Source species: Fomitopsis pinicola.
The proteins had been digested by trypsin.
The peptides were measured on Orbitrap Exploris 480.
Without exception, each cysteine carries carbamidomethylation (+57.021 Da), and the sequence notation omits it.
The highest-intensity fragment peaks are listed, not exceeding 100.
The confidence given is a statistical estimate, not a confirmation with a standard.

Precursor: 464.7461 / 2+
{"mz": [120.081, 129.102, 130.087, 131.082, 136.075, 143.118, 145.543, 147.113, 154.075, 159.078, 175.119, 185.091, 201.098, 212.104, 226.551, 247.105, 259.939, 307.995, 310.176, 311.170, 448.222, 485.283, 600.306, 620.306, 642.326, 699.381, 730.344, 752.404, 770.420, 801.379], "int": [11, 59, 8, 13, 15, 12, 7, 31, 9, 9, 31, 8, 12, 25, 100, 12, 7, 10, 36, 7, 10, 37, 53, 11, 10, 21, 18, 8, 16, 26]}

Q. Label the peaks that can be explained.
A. 131.082 (a2); 159.078 (b2); 175.119 (y1); 212.104 (b3-H2O); 311.170 (b4-H2O); 485.283 (y5); 600.306 (y6); 699.381 (y7); 752.404 (y8-H2O); 770.420 (y8)

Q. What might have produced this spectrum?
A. ASAVDGGPVR (99%)

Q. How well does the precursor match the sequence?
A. Compared with the calculated m/z (464.7460), the error amounts to +0.3 ppm.